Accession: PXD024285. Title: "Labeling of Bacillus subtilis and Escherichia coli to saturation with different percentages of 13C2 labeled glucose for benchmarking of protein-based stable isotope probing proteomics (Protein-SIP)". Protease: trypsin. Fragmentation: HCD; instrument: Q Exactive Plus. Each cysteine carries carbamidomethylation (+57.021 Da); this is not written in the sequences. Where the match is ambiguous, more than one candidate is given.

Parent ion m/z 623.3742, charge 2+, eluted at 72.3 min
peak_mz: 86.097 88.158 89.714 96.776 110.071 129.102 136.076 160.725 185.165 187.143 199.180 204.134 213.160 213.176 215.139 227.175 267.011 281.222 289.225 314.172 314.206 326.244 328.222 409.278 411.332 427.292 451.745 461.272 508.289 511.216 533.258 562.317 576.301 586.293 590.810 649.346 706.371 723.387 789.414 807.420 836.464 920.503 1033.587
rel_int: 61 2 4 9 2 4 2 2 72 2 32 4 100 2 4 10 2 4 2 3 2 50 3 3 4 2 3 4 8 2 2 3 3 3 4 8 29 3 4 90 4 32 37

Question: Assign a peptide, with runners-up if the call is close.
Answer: LVLITGSTSGIGK (confidence 99%)

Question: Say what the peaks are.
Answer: 204.134 = y2+, 461.272 = y5+, 562.317 = y6+, 649.346 = y7+, 706.371 = y8+, 807.420 = y9+, 920.503 = y10+, 1033.587 = y11+, 213.160 = b2+, 326.244 = b3+, 129.102 = y1-H2O+, 789.414 = y9-H2O+, 451.745 = y10-H2O++, 508.289 = y11-H2O++, 185.165 = a2+, 187.143 = internal IT-CO, 199.180 = internal LI-CO, 215.139 = internal IT, 227.175 = internal LI, 328.222 = internal LIT, 427.292 = internal VLIT, 86.097 = L/I immonium